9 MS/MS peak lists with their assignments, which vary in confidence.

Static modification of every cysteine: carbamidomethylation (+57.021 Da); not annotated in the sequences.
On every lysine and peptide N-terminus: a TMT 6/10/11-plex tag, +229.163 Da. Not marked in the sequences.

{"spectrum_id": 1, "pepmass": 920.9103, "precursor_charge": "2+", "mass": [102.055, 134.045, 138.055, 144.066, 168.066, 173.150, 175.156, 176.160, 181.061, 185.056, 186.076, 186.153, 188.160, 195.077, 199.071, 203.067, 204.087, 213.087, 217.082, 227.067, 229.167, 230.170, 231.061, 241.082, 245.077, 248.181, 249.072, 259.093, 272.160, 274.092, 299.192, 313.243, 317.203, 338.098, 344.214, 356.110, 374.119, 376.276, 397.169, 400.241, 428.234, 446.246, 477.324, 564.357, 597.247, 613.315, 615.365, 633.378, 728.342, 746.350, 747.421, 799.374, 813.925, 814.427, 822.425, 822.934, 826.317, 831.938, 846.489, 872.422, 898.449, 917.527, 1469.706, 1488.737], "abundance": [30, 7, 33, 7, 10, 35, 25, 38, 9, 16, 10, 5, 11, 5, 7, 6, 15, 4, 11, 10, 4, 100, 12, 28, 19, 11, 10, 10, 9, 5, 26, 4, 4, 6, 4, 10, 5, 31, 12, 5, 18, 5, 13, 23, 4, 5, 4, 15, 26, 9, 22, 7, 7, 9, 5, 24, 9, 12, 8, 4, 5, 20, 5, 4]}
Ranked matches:
1. S[+79.9663]EANDAVNS[+79.9663]STK (highly likely)
2. S[+79.9663]EANDAVNSS[+79.9663]TK (less likely)
Chemical formula: C63[13C]8H121N17[15N]2O33P2 | Mass error: +0.1 ppm | Share of listed intensity explained: 40% | Source protein: Protein CASC3 (CASC3, O15234) | Residues: 117-128 | Organism: Homo sapiens
Annotated peaks under the best match:
- imm E, 102.06
- intact tag, 230.17
- y1, 376.28
- b1, 397.17
- b2-H3PO4, 428.23
- y2, 477.32
- y3, 564.36
- b3, 597.25
- b4-H3PO4, 613.32
- y4-H3PO4, 633.38
- b5-H3PO4, 728.34
- y5-H3PO4, 747.42
- b6-H3PO4, 799.37
- b5, 826.32
- y6-H3PO4, 846.49
- b7-H3PO4, 898.45
- y7-H3PO4, 917.53

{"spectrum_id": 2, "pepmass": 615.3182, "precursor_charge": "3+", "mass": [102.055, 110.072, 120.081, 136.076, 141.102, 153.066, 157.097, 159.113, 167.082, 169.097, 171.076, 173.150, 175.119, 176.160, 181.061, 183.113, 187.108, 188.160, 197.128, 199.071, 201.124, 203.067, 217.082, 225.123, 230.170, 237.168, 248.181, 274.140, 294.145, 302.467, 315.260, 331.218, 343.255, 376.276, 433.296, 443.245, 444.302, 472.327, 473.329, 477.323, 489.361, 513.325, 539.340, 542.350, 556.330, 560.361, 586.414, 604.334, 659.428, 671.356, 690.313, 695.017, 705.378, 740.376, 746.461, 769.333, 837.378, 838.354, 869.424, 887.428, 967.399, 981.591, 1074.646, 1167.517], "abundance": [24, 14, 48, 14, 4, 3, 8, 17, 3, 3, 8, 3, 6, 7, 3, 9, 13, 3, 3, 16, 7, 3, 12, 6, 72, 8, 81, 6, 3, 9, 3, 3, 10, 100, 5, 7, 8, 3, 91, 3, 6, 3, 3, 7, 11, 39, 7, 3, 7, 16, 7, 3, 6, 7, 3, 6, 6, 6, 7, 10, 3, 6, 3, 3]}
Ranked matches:
1. SGS[+79.9663]LDSELSVSPK (highly likely)
2. S[+79.9663]GSLDSELSVSPK (less likely)
Chemical formula: C70[13C]8H133N16[15N]2O30P | Mass error: -2.9 ppm | Share of listed intensity explained: 51% | Source protein: A-kinase anchor protein 13 (AKAP13, Q12802) | Residues: 2718-2730 | Organism: Homo sapiens
Annotated peaks under the best match:
- imm E, 102.06
- intact tag, 230.17
- y2²⁺, 237.17
- int SVS, 274.14
- y1, 376.28
- b3-H3PO4, 443.25
- y2, 473.33
- y3-H2O, 542.35
- b4-H3PO4, 556.33
- y3, 560.36
- y4, 659.43
- b5-H3PO4, 671.36
- y5, 746.46
- b5, 769.33
- b6-H2O, 838.35
- b7-H3PO4, 887.43
- b7-H2O, 967.40
- b9-H2O, 1167.52

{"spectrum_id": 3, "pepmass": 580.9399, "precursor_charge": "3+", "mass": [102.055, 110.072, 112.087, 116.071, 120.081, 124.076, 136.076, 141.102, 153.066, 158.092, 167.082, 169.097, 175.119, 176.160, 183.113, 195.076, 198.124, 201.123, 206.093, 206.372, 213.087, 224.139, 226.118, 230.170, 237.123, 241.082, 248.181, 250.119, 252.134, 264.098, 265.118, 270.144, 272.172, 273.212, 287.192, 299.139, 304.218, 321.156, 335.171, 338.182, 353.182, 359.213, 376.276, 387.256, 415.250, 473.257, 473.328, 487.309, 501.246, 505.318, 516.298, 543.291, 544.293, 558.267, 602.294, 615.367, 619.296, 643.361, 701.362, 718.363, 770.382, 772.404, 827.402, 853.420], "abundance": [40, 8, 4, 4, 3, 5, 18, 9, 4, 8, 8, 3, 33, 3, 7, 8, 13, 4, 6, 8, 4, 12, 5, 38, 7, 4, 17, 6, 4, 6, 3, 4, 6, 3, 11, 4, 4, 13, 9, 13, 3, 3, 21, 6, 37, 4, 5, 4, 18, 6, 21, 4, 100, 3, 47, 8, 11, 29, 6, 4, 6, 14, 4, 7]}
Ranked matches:
1. GQEVETS[+79.9663]VTYYR (highly likely)
2. GQEVET[+79.9663]SVTYYR (less likely)
Chemical formula: C70[13C]4H115N17[15N]O28P | Mass error: +0.5 ppm | Share of listed intensity explained: 66% | Source protein: Cytochrome b5 type B (CYB5B, O43169) | Residues: 17-28 | Organism: Homo sapiens
Annotated peaks under the best match:
- imm E, 102.06
- imm R-NH3, 112.09
- imm Y, 136.08
- y1-NH3, 158.09
- y1, 175.12
- int VT-H2O, 183.11
- int VT, 201.12
- intact tag, 230.17
- int TY-CO, 237.12
- int TY, 265.12
- b1, 287.19
- y2-NH3, 321.16
- y2, 338.18
- a2, 387.26
- b2, 415.25
- y3, 501.25
- a3, 516.30
- b3, 544.29
- y4, 602.29
- a4, 615.37
- b4, 643.36
- y5, 701.36
- y6-H3PO4, 770.38
- b5, 772.40

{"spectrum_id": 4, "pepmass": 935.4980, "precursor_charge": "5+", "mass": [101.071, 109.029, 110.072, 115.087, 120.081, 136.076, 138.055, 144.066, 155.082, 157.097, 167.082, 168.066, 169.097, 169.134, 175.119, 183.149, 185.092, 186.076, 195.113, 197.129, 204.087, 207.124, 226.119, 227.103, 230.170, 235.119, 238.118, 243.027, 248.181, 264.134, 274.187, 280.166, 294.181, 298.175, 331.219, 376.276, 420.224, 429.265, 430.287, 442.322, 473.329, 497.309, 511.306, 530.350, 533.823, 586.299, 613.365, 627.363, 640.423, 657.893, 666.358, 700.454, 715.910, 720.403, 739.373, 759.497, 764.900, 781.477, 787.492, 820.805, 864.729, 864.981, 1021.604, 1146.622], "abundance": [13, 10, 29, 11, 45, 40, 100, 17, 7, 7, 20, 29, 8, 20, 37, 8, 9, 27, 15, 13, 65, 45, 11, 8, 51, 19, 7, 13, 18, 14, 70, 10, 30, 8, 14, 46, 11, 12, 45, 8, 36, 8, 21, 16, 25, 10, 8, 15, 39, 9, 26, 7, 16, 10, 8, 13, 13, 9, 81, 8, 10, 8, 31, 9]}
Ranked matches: not identified

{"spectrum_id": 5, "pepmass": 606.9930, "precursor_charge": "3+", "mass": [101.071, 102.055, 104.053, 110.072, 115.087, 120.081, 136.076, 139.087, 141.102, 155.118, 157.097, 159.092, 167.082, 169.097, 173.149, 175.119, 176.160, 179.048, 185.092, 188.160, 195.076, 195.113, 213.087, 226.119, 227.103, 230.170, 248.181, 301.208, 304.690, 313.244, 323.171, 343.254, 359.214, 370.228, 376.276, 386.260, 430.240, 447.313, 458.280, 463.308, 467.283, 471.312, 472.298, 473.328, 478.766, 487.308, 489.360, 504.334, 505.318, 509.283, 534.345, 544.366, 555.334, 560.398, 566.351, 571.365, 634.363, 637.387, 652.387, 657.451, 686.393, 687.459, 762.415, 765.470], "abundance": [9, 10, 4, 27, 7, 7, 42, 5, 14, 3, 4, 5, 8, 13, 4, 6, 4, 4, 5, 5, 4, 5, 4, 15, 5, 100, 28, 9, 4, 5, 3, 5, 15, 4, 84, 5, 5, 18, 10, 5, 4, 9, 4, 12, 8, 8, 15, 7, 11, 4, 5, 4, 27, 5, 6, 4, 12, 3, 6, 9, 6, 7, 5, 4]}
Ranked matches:
1. ELT[+79.9663]PLPPQEEK (almost certain)
Chemical formula: C73[13C]8H134N15[15N]2O27P | Mass error: -0.6 ppm | Share of listed intensity explained: 44% | Source protein: GRB10-interacting GYF protein 1 (GIGYF1, O75420) | Residues: 355-365 | Organism: Homo sapiens
Annotated peaks:
- imm Q, 101.07
- imm E, 102.06
- intact tag, 230.17
- int PPQ, 323.17
- b1, 359.21
- y1, 376.28
- y5²⁺, 430.24
- b2, 472.30
- y6²⁺, 478.77
- y2-H2O, 487.31
- y2, 505.32
- b3-H3PO4, 555.33
- y3, 634.36
- b4-H3PO4, 652.39
- y4, 762.42
- b5-H3PO4, 765.47

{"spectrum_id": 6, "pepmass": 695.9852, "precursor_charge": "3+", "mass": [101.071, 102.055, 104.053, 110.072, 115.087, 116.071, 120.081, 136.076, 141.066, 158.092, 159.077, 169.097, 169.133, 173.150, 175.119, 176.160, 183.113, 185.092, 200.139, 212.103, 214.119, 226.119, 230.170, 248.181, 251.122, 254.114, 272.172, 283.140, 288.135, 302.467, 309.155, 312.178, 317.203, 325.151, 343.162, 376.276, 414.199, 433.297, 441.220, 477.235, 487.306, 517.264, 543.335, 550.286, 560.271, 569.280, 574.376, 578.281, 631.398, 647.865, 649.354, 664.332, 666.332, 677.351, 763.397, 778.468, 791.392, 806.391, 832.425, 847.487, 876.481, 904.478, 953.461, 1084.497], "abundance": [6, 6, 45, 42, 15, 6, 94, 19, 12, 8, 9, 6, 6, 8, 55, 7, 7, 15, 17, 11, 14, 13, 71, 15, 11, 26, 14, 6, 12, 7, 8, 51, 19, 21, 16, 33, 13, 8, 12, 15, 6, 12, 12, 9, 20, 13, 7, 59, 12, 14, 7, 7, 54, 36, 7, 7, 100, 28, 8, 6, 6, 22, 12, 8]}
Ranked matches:
1. SCTVNIMFGT[+79.9663]PQEHR (almost certain)
Chemical formula: C82[13C]4H138N24[15N]O29PS2 | Mass error: -1.8 ppm | Share of listed intensity explained: 67% | Source protein: Nuclear receptor coactivator 5 (NCOA5, Q9HCD5) | Residues: 265-279 | Organism: Homo sapiens
Annotated peaks:
- imm Q, 101.07
- imm E, 102.06
- imm M, 104.05
- imm H, 110.07
- imm F, 120.08
- y1-NH3, 158.09
- y1, 175.12
- int VN, 214.12
- int PQ, 226.12
- intact tag, 230.17
- y2, 312.18
- b1, 317.20
- y3, 441.22
- b2, 477.24
- a3, 550.29
- b3-H2O, 560.27
- y4, 569.28
- b3, 578.28
- a4, 649.35
- y5, 666.33
- b4, 677.35
- a5, 763.40
- b5, 791.39
- y7-H3PO4, 806.39
- a6, 876.48
- b6, 904.48
- y8-H3PO4, 953.46
- y9-H3PO4, 1084.50

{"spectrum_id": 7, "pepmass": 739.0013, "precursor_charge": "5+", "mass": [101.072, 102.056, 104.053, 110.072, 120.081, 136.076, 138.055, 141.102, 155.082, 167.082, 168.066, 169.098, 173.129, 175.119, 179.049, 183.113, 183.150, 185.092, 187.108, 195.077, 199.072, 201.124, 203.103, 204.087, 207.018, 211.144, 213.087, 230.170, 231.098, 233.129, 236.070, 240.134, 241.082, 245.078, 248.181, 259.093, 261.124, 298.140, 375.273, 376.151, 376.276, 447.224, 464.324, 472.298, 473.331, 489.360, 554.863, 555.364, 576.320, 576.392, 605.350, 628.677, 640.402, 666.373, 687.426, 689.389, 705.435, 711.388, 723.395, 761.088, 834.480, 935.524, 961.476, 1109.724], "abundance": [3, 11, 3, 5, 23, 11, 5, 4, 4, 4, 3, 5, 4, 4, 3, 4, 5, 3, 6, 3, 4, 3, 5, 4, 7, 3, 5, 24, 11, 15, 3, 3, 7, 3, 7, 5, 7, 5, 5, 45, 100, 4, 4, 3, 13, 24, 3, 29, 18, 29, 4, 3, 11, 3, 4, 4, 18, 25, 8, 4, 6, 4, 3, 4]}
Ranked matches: no confident match

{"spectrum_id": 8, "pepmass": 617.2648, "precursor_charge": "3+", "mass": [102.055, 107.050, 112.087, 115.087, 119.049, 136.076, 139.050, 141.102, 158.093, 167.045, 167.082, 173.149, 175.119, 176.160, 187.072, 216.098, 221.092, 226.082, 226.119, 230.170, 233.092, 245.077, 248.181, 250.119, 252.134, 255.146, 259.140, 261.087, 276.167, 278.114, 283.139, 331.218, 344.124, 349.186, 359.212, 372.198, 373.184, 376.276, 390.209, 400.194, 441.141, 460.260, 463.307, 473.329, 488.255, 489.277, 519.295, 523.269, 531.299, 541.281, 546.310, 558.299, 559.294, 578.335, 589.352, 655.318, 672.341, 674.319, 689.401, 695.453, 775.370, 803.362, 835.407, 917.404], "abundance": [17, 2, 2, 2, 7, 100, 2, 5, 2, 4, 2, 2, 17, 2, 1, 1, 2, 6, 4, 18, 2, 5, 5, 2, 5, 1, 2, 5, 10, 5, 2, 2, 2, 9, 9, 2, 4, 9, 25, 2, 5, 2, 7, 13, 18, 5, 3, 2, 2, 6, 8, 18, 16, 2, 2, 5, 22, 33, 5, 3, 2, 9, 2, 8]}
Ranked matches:
1. EEADENYNS[+79.9663]VNTR (almost certain)
Chemical formula: C69[13C]4H114N20[15N]O33P | Mass error: -0.2 ppm | Share of listed intensity explained: 73% | Source protein: Syntaxin-4 (STX4, Q12846) | Residues: 109-121 | Organism: Homo sapiens
Annotated peaks:
- imm E, 102.06
- imm R-NH3, 112.09
- imm Y, 136.08
- y1-NH3, 158.09
- y1, 175.12
- int AD, 187.07
- int NT, 216.10
- intact tag, 230.17
- int DE, 245.08
- int NY-CO, 250.12
- y2-NH3, 259.14
- y2, 276.17
- int NY, 278.11
- a1, 331.22
- b1, 359.21
- y3-H2O, 372.20
- y3-NH3, 373.18
- y3, 390.21
- a2, 460.26
- b2, 488.26
- y4, 489.28
- a3, 531.30
- b3-H2O, 541.28
- y5-H3PO4, 558.30
- b3, 559.29
- y6-H3PO4, 672.34
- b4, 674.32
- a5, 775.37
- b5, 803.36
- y7-H3PO4, 835.41
- b6, 917.40

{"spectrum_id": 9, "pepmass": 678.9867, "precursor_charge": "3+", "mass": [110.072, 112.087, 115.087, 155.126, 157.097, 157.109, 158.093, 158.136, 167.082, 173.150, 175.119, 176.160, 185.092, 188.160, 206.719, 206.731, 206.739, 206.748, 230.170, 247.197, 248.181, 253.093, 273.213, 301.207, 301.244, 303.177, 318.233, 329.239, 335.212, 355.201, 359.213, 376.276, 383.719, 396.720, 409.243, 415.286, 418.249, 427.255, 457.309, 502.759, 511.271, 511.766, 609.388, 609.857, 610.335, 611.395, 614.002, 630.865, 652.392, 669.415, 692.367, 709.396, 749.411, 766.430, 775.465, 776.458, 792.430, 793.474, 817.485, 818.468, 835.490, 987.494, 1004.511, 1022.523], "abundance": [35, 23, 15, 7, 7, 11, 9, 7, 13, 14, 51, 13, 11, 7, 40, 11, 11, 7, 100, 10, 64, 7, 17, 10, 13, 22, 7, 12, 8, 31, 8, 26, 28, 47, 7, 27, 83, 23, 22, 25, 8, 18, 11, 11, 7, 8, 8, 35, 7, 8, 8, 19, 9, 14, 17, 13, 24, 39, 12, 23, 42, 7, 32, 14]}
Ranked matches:
1. ARHDT[+79.9663]PDPS[+79.9663]PLRGAR (almost certain)
Chemical formula: C76[13C]4H134N27[15N]O30P2 | Mass error: -0.9 ppm | Share of listed intensity explained: 49% | Source protein: BUD13 homolog (BUD13, Q9BRD0) | Residues: 155-169 | Organism: Homo sapiens
Annotated peaks:
- imm H, 110.07
- imm R-NH3, 112.09
- y1-H2O, 157.11
- y1-NH3, 158.09
- y1, 175.12
- intact tag, 230.17
- a1, 273.21
- b1, 301.21
- y3, 303.18
- y6²⁺, 335.21
- b4²⁺, 355.20
- b5-H3PO4²⁺, 396.72
- y8-H3PO4²⁺, 418.25
- b2, 457.31
- b7-H3PO4²⁺, 502.76
- y6-NH3, 652.39
- y6, 669.42
- b4-NH3, 692.37
- b4, 709.40
- b5-H3PO4, 792.43
- y8-H3PO4, 835.49
- b7-H3PO4, 1004.51

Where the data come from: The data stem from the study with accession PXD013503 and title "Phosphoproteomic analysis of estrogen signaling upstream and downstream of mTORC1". Sample: Homo sapiens. Note that the instrument was Q Exactive.